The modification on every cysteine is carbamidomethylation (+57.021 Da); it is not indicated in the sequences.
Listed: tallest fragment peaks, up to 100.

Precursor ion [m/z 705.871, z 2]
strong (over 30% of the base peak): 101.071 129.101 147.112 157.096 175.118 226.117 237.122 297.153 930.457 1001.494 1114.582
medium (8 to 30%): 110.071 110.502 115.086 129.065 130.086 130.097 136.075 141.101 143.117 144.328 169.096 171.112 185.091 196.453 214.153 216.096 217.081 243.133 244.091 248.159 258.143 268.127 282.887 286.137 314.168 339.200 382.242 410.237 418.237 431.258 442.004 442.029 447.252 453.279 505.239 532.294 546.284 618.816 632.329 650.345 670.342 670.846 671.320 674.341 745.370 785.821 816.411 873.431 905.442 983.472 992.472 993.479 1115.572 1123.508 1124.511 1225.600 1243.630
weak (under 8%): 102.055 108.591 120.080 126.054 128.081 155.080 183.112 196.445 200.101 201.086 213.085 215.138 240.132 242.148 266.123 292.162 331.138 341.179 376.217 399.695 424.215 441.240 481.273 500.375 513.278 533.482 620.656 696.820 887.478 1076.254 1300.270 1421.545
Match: APQIAGGAAQDGGGIK, 0.99
Chemical formula: C59H99N19O21 | Matched intensity: 43% | Bonds covered: 12 of 15 | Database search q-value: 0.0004 | Observed mass: 1409.727 Da
Identified fragments:
y12 1001.494
Q immonium 101.071
y11 930.457
y1-18 129.101
b3 297.153
y13 1114.582
y1 147.112
a2 141.101
b4 410.237
y5 431.258
y1-17 130.086
PQI internal 339.200
a4 382.242
b2 169.096
y10 873.431
y9 816.411
y8 745.370
y6 546.284
y14-17 1225.600
a5 453.279
y15^2 670.342
y7 674.341
IAG internal 242.148
GAA internal 200.101
b5 481.273

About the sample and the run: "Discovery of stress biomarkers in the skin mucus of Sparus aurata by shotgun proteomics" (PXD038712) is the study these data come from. Biological source: Sparus aurata. The digestion used trypsin. The peptides were measured on Q Exactive.